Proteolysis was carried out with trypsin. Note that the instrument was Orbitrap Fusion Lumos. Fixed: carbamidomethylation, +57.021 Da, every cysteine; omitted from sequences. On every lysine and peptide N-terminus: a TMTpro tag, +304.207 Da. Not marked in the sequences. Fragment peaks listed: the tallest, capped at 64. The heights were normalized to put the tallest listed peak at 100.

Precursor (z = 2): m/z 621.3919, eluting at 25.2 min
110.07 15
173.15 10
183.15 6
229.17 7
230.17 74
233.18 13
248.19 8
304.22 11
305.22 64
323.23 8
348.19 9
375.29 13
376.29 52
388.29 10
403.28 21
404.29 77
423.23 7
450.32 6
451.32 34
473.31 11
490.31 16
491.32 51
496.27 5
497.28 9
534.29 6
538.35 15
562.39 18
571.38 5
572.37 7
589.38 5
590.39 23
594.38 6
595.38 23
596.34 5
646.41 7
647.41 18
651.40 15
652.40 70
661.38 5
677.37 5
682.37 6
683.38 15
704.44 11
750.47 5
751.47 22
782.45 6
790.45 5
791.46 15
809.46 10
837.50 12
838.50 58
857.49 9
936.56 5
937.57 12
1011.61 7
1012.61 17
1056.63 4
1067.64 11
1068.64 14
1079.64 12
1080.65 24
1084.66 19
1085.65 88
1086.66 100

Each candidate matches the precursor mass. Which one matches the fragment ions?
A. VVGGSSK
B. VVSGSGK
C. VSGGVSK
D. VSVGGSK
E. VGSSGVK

Answer: D
b and y ions matched: 6 for A, 8 for B, 8 for C, 12 for D and 4 for E.

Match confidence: 0.99
Interpreted peaks:
mz,ion
451.32,y1
538.35,y2
595.38,y3
652.40,y4
751.47,y5
838.50,y6
404.29,b1
491.32,b2
590.39,b3
647.41,b4
704.44,b5
791.46,b6
473.31,b2-H2O
572.37,b3-H2O
376.29,a1
562.39,a3
305.22,cleaved tag